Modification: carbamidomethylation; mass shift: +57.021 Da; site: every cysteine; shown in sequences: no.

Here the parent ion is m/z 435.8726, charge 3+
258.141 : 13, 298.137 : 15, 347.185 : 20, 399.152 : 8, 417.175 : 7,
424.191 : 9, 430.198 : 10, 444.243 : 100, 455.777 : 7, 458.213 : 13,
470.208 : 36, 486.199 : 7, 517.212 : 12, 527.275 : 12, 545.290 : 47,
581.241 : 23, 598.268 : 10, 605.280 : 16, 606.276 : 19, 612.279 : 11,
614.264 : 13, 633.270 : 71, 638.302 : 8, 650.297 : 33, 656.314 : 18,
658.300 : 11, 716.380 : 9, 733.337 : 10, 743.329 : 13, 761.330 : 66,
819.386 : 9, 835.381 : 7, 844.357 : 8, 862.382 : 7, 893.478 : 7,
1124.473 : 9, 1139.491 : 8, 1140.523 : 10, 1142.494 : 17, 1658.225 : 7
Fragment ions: y2-H2O 258.141 | int. PAE 298.137 | y3 347.185 | precursor-NH3^3+ 430.198 | y4 444.243 | b5 470.208 | y5-H2O 527.275 | y5 545.290 | a6 605.280 | b6 633.270 | y6-NH3 656.314 | a7 733.337 | b7-H2O 743.329 | b7 761.330 | y7-NH3 819.386 | b8-H2O 844.357 | b8 862.382 | y11-H2O 1140.523 | b11-NH3 1142.494
Interpretation: FGHGAYQTPAEK
Certainty: 0.90
Theoretical neutral mass: 1304.6149 Da
Error: -14.5 ppm
Matched intensity: 68%
Protein match: Large ribosomal subunit protein uL3 (PDIGIT_LOCUS4578, A0A9W4XGY6)
Location: 366-377
Protein's organism: Periconia digitata
Residues whose order the peaks leave open: F1-A5, A10-K12

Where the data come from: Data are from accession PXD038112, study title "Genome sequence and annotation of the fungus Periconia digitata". This one is from Periconia digitata. Experimental condition: strain: Y3 (CNCM I-4278); material: mycelium. The protein sample was treated with trypsin for digestion. Instrument: timsTOF Pro.